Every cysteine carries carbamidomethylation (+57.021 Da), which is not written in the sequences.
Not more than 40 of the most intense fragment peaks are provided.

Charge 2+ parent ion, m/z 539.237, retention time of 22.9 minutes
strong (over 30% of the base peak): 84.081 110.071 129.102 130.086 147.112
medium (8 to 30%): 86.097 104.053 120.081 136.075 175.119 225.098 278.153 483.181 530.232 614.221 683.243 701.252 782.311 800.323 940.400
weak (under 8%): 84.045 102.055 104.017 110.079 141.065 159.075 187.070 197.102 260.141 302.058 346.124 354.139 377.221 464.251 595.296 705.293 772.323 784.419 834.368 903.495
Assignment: HSEEMSVMK [99%]
Modified residues: none | Molecular formula: C43H72N12O16S2 | Monoisotopic mass: 1076.4631 Da | Intensity explained: 85% | Bonds covered: 8 of 8 | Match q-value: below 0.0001 | From protein: FERMT2 (MEDL_4522, A0A8S3PYD6) | Species: Mytilus edulis | Precursor neutral mass: 1076.459 Da
Matched peaks:
imm E-H2O 84.045
imm K-NH3 84.081
imm E 102.055
imm M 104.053
imm H 110.071
y_1-H2O 129.102
y_1-NH3 130.086
y_1 147.112
a_2 197.102
b_2 225.098
y_2-H2O 260.141
y_2 278.153
int SEE 346.124
b_3 354.139
y_3 377.221
y_4 464.251
b_4 483.181
parent-H2O(2+) 530.232
y_5 595.296
b_5 614.221
b_6-H2O 683.243
b_6 701.252
a_7 772.323
b_7-H2O 782.311
b_7 800.323
y_8 940.400

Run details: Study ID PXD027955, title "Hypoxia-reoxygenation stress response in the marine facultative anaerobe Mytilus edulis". Organism: Mytilus edulis. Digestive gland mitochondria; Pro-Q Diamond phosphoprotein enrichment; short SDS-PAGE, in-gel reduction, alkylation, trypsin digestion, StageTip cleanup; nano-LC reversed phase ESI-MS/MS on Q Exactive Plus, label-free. Protease used: trypsin.